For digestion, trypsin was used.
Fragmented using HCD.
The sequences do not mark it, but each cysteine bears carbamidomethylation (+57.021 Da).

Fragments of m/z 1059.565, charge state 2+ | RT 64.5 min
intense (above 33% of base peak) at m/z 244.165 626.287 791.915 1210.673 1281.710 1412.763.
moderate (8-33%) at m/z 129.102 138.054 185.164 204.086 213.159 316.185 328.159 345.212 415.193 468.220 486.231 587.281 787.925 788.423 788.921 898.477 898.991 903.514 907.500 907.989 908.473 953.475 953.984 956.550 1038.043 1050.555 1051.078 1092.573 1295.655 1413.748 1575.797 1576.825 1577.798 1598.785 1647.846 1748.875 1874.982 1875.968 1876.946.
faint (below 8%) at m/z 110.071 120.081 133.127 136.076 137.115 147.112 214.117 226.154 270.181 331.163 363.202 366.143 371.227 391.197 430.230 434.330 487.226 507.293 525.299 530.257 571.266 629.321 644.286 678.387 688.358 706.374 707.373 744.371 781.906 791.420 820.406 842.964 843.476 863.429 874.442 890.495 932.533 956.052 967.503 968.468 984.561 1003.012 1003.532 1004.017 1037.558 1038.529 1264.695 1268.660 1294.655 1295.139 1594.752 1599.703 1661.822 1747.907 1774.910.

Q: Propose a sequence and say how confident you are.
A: IVGTTAYMAPEALRGEITPK
Match probability: 0.99

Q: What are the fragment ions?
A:
y2: 244.165
y11: 1210.673
y12: 1281.710
y13: 1412.763
y14: 1575.797
y18++ iso1: 953.984
y3: 345.212
precursor-H2O++: 1050.555
b2: 213.159
a2: 185.164
y1-H2O: 129.102
y18++: 953.475
b18: 1874.982
b7-H2O: 688.358
y2-H2O: 226.154
imm Y: 136.076
y16++: 874.442
b3: 270.181
y16: 1747.907
b6-H2O: 525.299
y1: 147.112
GTTA internal: 331.163
b7: 706.374
y12-NH3: 1264.695
b4: 371.227
y19++: 1003.012

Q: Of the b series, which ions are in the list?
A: b2, b3, b4, b7 and b18.

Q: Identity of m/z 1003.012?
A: The peak at m/z 1003.012 belongs to y19++, i.e. the last 19 residues (VGTTAYMAPEALRGEITPK), charge 2+.

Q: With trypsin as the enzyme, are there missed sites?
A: n = 1; after R14.

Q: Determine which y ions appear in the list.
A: y1, y2, y3, y11, y12, y13, y14, y16, y18 and y19.